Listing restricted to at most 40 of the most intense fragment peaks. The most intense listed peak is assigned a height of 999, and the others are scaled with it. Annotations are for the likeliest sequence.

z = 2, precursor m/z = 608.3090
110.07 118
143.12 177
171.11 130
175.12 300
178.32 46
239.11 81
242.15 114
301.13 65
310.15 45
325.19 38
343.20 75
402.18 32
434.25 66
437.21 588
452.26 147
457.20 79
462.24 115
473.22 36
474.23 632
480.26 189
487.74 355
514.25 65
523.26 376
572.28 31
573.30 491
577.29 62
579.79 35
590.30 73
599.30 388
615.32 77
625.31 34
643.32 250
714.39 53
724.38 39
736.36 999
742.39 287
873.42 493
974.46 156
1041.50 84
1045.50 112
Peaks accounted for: 175.12 (y1 +R); 474.23 (y4 +PSD); 573.30 (y5 +V); 736.36 (y6 +Y); 873.42 (y7 +H); 437.21 (y7 2+); 974.46 (y8 +T); 487.74 (y8 2+); 1045.50 (y9 +A); 523.26 (y9 2+); 579.79 (y10 2+ +L); 171.11 (b2 +GL); 242.15 (b3 +A); 343.20 (b4 +T); 480.26 (b5 +H); 643.32 (b6 +Y); 742.39 (b7 +V); 1041.50 (b10 +PSD); 457.20 (y4-NH3); 514.25 (y9-H2O 2+); 325.19 (b4-H2O); 462.24 (b5-H2O); 724.38 (b7-H2O); 143.12 (a2); 452.26 (a5); 615.32 (a6); 714.39 (a7); 599.30 (precursor-H2O 2+); 239.11 (internal TH); 301.13 (internal HY); 310.15 (internal ATH); 402.18 (internal THY); 110.07 (H immonium)
Peptide: GLATHYVPSDR
Match confidence: 99%
Formula: C53H82N16O17
Calculated mass: 1214.6044 Da
Precursor mass error: -0.8 ppm
Matched intensity: 95%
Cleavages seen: 8 of 10
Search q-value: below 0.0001
Observed mass: 1214.603 Da
Peptide ends: one end was not made by the enzyme
Stretches of unproven order: P8-D10

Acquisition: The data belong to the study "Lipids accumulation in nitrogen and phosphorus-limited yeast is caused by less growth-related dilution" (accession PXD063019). Species listed for the study: Yarrowia lipolytica and Rhodotorula toruloides. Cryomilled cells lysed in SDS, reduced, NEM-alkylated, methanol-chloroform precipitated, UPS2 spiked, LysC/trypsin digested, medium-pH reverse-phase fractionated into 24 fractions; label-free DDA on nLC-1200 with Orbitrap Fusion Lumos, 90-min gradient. Conditions of this sample: strain: IFO0880; material: cells; method: label-free data-dependent acquisition, Orbitrap Fusion Lumos. Protease for the digest: trypsin. Precursors were fragmented using HCD.